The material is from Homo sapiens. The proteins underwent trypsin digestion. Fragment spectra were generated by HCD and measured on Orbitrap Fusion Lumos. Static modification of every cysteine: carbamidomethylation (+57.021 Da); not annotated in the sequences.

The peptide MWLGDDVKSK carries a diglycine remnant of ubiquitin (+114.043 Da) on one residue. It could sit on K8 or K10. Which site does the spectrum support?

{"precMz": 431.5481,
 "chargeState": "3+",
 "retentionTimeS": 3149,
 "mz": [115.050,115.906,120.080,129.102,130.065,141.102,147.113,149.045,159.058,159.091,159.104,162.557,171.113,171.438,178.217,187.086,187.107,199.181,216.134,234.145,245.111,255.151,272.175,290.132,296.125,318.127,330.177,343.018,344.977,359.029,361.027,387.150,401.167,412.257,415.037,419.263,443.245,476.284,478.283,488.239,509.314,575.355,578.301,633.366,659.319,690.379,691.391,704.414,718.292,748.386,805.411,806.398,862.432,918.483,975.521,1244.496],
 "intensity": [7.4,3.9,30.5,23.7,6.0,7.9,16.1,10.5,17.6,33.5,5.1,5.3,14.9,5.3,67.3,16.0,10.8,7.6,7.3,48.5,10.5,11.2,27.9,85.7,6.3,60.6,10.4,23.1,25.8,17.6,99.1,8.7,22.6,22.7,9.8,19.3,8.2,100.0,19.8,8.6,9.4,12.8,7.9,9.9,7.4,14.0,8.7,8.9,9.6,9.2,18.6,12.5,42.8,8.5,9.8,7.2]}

Judged by y1 at 147.113 and y2 at 234.145, the fit is to K8 and not to K10. The modification sits at K8, so the peptide is MWLGDDVK(gg)SK.

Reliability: 99%
Ions assigned: 129.102 y1-H2O; 147.113 y1; 159.091 imm(W); 171.113 internal-LG; 216.134 y2-H2O; 234.145 y2; 290.132 a2; 318.127 b2; 330.177 internal-K(gg)S; 401.167 internal-LGDD; 476.284 y3; 488.239 b4; 575.355 y4; 690.379 y5; 718.292 b6; 805.411 y6; 862.432 y7; 975.521 y8